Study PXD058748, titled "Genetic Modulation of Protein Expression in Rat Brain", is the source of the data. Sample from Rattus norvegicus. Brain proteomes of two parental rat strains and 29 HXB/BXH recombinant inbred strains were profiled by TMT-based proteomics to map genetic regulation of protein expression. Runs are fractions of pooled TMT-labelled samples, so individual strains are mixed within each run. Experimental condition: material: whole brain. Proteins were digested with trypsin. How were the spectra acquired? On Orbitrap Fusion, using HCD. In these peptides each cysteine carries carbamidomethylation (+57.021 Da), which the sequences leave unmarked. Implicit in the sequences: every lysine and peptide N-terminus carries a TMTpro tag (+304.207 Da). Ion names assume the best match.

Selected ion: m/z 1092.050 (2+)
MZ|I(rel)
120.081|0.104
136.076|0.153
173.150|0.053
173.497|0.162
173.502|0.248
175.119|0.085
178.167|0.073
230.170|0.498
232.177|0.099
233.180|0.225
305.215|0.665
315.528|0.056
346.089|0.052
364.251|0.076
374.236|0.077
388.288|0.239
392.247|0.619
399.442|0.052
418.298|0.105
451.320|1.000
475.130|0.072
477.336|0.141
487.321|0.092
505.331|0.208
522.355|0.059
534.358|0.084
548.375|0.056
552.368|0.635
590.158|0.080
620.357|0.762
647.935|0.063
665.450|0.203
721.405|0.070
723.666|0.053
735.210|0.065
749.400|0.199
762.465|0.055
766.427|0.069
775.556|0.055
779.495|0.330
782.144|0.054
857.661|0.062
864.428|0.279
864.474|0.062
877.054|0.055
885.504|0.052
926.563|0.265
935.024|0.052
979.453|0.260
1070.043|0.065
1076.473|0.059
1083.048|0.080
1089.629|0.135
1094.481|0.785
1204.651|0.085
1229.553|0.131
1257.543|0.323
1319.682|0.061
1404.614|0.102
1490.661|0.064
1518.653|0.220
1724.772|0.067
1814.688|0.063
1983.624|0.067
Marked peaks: 451.32 y1 +K | 552.37 y2 +T | 665.45 y3 +L | 779.50 y4 +N | 926.56 y5 +F | 1089.63 y6 +Y | 1204.65 y7 +D | 1319.68 y8 +D | 392.25 b1 +S | 505.33 b2 +I | 620.36 b3 +D | 749.40 b4 +E | 864.43 b5 +D | 979.45 b6 +D | 1094.48 b7 +D | 1257.54 b8 +Y | 1404.61 b9 +F | 1518.65 b10 +N | 534.36 y2-H2O | 762.47 y4-NH3 | 487.32 b2-H2O | 1076.47 b7-H2O | 364.25 a1 | 477.34 a2 | 721.41 a4 | 1229.55 a8 | 1490.66 a10 | 1083.05 precursor-H2O++ | 346.09 int. DDD | 475.13 int. DEDD | 120.08 Imm-F | 136.08 Imm-Y | 305.22 intact tag
Best match: SIDEDDDYFNLTK, probability 0.99
Elemental formula: C84[13C]14H149N17[15N]4O34
Share of listed intensity explained: 73%
Protein match: Serine/threonine-protein phosphatase CPPED1 (Cpped1, Q66H71)
Species: Rattus norvegicus
Neutral mass: 2182.085 Da
Stretches of unproven order: none